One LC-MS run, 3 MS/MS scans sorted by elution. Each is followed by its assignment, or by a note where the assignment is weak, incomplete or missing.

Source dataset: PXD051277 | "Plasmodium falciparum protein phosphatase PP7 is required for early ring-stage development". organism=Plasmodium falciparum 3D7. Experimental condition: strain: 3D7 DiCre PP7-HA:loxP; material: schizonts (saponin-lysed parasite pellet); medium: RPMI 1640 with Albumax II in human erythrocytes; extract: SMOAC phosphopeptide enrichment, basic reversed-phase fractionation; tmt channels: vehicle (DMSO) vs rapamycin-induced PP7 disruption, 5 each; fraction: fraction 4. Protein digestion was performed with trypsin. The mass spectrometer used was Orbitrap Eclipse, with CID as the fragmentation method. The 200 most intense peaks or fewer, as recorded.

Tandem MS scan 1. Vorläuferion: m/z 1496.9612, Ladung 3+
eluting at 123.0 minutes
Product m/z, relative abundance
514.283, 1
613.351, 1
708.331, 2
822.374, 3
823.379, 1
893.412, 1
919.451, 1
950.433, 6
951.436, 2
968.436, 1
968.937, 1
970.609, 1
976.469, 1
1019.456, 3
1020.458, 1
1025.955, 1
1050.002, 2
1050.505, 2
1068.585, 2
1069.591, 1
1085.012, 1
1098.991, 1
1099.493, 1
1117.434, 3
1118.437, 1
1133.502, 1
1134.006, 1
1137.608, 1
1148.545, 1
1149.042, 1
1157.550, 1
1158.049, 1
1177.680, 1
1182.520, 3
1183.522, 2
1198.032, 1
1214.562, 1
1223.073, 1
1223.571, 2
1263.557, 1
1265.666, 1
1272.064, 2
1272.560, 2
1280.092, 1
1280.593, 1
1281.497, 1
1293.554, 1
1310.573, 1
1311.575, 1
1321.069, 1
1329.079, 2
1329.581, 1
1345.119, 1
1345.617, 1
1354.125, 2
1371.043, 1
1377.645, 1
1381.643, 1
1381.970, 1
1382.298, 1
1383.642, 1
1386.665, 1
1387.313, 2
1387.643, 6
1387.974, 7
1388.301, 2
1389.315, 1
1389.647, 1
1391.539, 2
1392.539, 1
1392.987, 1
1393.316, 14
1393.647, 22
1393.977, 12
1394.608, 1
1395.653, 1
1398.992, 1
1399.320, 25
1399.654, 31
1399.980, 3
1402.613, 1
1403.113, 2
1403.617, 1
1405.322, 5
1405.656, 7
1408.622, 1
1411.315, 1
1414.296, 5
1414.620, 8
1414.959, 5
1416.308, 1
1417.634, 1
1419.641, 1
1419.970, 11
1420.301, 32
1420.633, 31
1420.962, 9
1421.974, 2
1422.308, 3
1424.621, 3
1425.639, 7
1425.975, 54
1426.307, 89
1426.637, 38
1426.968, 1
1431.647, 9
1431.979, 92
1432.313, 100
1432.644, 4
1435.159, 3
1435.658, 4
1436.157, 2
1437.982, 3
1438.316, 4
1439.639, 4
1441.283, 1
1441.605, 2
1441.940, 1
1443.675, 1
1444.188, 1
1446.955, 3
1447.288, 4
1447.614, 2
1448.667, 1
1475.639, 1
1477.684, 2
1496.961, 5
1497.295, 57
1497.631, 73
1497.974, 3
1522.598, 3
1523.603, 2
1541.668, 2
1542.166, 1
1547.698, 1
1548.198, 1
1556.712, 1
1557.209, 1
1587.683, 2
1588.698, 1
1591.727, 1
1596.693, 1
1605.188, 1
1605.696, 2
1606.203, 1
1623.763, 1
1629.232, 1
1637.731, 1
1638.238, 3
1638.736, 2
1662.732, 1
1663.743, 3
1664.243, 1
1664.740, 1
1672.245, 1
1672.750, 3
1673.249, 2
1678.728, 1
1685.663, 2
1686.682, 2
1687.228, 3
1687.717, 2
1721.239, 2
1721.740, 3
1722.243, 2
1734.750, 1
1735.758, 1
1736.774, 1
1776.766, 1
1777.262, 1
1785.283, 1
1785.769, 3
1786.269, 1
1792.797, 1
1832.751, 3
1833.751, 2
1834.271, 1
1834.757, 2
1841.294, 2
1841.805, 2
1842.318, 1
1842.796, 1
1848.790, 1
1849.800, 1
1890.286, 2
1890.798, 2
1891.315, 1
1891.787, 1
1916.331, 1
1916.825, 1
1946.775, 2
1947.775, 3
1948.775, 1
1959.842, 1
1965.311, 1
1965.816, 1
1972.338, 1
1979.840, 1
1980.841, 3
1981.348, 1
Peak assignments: 514.283 is b3-H3PO4, 613.351 is b4-H3PO4, 708.331 is y5, 822.374 is y6, 823.379 is y6+i, 893.412 is y7, 919.451 is b13-H3PO4^2, 950.433 is y8, 951.436 is y8+i, 968.436 is b13^2, 968.937 is b13^2+i, 970.609 is b5-H3PO4, 976.469 is b14-H3PO4^2, 1019.456 is y9-H3PO4, 1020.458 is y9-H3PO4+i, 1050.002 is b15-H3PO4^2, 1050.505 is b15-H3PO4^2+i, 1068.585 is b5, 1069.591 is b5+i, 1098.991 is b15^2, 1099.493 is b15^2+i, 1117.434 is y9, 1118.437 is y9+i, 1133.502 is b16-H2O^2, 1134.006 is b16-H2O^2+i, 1137.608 is b6-H3PO4, 1157.550 is b17-H3PO4^2, 1158.049 is b17-H3PO4^2+i, 1182.520 is y10-H3PO4, 1183.522 is y10-H3PO4+i, 1198.032 is b17-NH3^2, 1223.073 is b18-H3PO4^2, 1223.571 is b18-H3PO4^2+i, 1265.666 is b7-H3PO4, 1272.064 is b18^2, 1272.560 is b18^2+i, 1280.092 is b19-H3PO4^2, 1280.593 is b19-H3PO4^2+i, 1310.573 is y11-H3PO4, 1311.575 is y11-H3PO4+i, 1329.079 is b19^2, 1329.581 is b19^2+i, 1391.539 is y11-NH3, 1392.539 is y11-NH3+i, 1402.613 is b20^2, 1403.113 is b20^2+i, 1403.617 is b20^2+2i, 1424.621 is y12-H3PO4, 1435.159 is b21-H3PO4^2, 1435.658 is b21-H3PO4^2+i, 1436.157 is b21-H3PO4^2+2i, 1475.639 is b21-NH3^2, 1477.684 is b8, 1496.961 is parent^3, 1522.598 is y12, 1523.603 is y12+i, 1587.683 is y13-H3PO4, 1588.698 is y13-H3PO4+i, 1591.727 is b9, 1596.693 is b23-NH3^2, 1605.188 is b23^2, 1605.696 is b23^2+i, 1606.203 is b23^2+2i, 1637.731 is b24-H3PO4^2, 1638.238 is b24-H3PO4^2+i, 1638.736 is b24-H3PO4^2+2i, 1685.663 is y13, 1721.239 is b25-H3PO4^2, 1721.740 is b25-H3PO4^2+i, 1722.243 is b25-H3PO4^2+2i, 1734.750 is y14-H3PO4, 1735.758 is y14-H3PO4+i, 1736.774 is y14-H3PO4+2i, 1785.283 is b27-H3PO4^2, 1848.790 is y15-H3PO4, 1849.800 is y15-H3PO4+i, 1946.775 is y15, 1947.775 is y15+i, 1948.775 is y15+2i, 1979.840 is y16-H3PO4
Rank 1: [TMT6plex]-QS[Phospho]SVK[TMT6plex]S[Phospho]QNNASGENFSQMNFYNQYS[Phospho]GANFEQER
Match confidence: 0.55
Runners-up: [TMT6plex]-QSS[Phospho]VK[TMT6plex]S[Phospho]QNNASGENFSQMNFYNQYS[Phospho]GANFEQER 0.40
Protein match: Inner membrane complex protein 1c, putative (PF3D7_1003600, Q8IK01)

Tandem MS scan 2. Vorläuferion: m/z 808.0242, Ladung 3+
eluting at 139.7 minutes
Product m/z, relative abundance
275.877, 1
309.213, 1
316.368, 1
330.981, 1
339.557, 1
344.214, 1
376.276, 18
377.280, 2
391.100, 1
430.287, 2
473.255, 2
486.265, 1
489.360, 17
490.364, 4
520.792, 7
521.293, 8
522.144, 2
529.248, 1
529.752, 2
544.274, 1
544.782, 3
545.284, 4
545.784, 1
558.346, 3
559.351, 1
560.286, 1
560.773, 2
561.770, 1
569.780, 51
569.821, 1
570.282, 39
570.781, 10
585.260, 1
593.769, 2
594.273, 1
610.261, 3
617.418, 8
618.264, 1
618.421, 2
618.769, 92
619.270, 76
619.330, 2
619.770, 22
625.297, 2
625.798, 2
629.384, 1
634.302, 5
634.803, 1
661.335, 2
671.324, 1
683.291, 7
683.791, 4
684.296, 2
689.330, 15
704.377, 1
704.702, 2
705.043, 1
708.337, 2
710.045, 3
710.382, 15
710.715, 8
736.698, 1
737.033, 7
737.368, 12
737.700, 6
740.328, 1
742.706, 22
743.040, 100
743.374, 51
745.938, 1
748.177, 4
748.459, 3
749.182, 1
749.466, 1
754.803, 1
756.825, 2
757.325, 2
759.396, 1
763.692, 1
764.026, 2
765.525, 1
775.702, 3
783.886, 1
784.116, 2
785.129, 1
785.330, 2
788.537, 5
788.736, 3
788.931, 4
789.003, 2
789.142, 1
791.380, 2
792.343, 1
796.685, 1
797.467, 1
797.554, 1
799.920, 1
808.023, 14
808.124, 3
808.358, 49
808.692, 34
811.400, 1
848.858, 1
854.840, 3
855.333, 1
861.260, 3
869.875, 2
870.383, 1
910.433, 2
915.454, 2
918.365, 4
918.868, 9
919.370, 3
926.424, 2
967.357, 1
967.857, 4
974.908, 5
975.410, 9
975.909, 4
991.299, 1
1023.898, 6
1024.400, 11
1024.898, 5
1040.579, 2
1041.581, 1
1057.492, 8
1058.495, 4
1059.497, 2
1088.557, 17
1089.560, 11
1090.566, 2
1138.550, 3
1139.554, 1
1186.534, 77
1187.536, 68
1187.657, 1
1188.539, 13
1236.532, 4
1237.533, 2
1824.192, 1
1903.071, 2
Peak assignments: 309.213 is y3^2, 376.276 is y1, 377.280 is y1+i, 430.287 is b2, 489.360 is y2, 490.364 is y2+i, 558.346 is b3, 559.351 is b3+i, 569.780 is y8-H3PO4^2, 570.282 is y8-H3PO4^2+i, 570.781 is y8-H3PO4^2+2i, 610.261 is y8-NH3^2, 617.418 is y3, 618.421 is y3+i, 618.769 is y8^2, 619.270 is y8^2+i, 619.770 is y8^2+2i, 629.384 is b4, 634.302 is y9-H3PO4^2, 634.803 is y9-H3PO4^2+i, 683.291 is y9^2, 683.791 is y9^2+i, 684.296 is y9^2+2i, 748.177 is int(PS[Phospho]GS[Phospho]MQ), 748.459 is y4, 749.182 is int(PS[Phospho]GS[Phospho]MQ)+i, 749.466 is y4+i, 756.825 is y10^2, 757.325 is y10^2+i, 808.023 is parent^3, 915.454 is y5, 1057.492 is b7, 1058.495 is b7+i, 1059.497 is b7+2i, 1088.557 is b8-H3PO4, 1089.560 is b8-H3PO4+i, 1090.566 is b8-H3PO4+2i, 1138.550 is y8-H3PO4, 1139.554 is y8-H3PO4+i, 1186.534 is b8, 1187.536 is b8+i, 1188.539 is b8+2i, 1236.532 is y8, 1237.533 is y8+i
Rank 1: [TMT6plex]-SIQAS[Phospho]NFEPS[Phospho]GS[Phospho]MQLK[TMT6plex]
Match confidence: 0.98
Runners-up: n/a
Modified residues: a TMT 6/10/11-plex tag on the N-terminus, phosphorylation on S5, phosphorylation on S10, phosphorylation on S12 and a TMT 6/10/11-plex tag on K16; Elemental formula: C89[13C]8H161N22[15N]2O39P3S; Monoisotopic mass: 2421.0495 Da; Backbone bonds with an ion: 11 of 15; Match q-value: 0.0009; Protein match: Inner membrane complex protein 1c, putative (PF3D7_1003600, Q8IK01)

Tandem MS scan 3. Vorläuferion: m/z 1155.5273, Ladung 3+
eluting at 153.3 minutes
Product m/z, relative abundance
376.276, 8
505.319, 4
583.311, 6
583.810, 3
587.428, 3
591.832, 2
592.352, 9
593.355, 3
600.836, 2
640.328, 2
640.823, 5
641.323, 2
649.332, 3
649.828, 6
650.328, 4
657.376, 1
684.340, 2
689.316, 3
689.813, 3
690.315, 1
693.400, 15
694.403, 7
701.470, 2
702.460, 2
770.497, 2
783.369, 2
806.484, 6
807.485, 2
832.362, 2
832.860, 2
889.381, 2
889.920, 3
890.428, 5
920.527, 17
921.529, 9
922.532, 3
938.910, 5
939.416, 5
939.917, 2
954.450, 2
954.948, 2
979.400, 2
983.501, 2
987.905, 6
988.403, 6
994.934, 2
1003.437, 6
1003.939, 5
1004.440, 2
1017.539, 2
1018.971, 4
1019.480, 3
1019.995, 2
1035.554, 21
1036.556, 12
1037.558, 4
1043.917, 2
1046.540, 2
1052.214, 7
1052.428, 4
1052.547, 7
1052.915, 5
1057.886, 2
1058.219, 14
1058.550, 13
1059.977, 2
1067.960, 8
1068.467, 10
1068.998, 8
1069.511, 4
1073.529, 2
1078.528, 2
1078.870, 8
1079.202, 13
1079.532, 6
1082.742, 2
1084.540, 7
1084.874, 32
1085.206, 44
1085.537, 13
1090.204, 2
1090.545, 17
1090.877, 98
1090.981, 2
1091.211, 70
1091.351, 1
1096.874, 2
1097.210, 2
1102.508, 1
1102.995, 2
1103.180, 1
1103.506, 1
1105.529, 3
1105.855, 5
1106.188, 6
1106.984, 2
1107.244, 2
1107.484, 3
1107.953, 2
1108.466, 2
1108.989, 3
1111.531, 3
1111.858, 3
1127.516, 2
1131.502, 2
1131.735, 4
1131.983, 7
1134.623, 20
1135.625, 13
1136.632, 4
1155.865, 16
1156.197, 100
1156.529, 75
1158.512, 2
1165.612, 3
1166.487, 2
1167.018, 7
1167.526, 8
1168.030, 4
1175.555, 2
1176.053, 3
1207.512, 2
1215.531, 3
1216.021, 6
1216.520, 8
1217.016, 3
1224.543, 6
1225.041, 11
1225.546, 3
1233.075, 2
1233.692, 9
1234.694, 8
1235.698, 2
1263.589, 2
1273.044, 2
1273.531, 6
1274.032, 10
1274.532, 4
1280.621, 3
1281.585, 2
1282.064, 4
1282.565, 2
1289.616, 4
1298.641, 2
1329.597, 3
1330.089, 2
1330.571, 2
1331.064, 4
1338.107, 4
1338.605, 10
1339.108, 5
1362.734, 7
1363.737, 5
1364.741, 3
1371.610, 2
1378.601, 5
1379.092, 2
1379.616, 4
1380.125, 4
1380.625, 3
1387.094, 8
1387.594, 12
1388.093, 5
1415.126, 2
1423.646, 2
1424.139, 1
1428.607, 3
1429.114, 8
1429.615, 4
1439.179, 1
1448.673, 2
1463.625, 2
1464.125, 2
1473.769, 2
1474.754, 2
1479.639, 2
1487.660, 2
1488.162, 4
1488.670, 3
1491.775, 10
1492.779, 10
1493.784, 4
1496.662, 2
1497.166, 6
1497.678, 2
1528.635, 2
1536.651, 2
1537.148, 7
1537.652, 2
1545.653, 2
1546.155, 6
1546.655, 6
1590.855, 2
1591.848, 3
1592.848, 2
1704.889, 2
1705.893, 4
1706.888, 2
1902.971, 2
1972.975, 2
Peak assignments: 376.276 is y1, 505.319 is y2, 587.428 is b1, 592.352 is y3, 593.355 is y3+i, 640.328 is b7-H3PO4^2, 689.316 is b7^2, 689.813 is b7^2+i, 690.315 is b7^2+2i, 693.400 is y4, 694.403 is y4+i, 701.470 is b2, 770.497 is b3-H3PO4, 806.484 is y5, 807.485 is y5+i, 920.527 is y6, 921.529 is y6+i, 922.532 is y6+2i, 1017.539 is y7-H2O, 1035.554 is y7, 1036.556 is y7+i, 1037.558 is y7+2i, 1134.623 is y8, 1135.625 is y8+i, 1136.632 is y8+2i, 1215.531 is b16^2, 1233.692 is y9, 1234.694 is y9+i, 1235.698 is y9+2i, 1273.044 is b17^2, 1362.734 is y10, 1363.737 is y10+i, 1364.741 is y10+2i, 1428.607 is b20-NH3^2, 1429.114 is b20-NH3^2+i, 1429.615 is b20-NH3^2+2i, 1473.769 is y11-H2O, 1474.754 is y11-NH3, 1491.775 is y11, 1492.779 is y11+i, 1493.784 is y11+2i, 1536.651 is b22-NH3^2, 1590.855 is y12, 1591.848 is y12+i, 1592.848 is y12+2i, 1704.889 is y13, 1705.893 is y13+i, 1706.888 is y13+2i
Rank 1: [TMT6plex]-K[TMT6plex]NS[Phospho]NT[Phospho]VDS[Phospho]SENVEEVVDNLTSEK[TMT6plex]
Match confidence: 0.45
Runners-up: [TMT6plex]-K[TMT6plex]NS[Phospho]NT[Phospho]VDSS[Phospho]ENVEEVVDNLTSEK[TMT6plex] 0.40; [TMT6plex]-K[TMT6plex]NS[Phospho]NTVDS[Phospho]S[Phospho]ENVEEVVDNLTSEK[TMT6plex] 0.05
Protein match: KS1 protein (PF3D7_1441100, Q8IL59)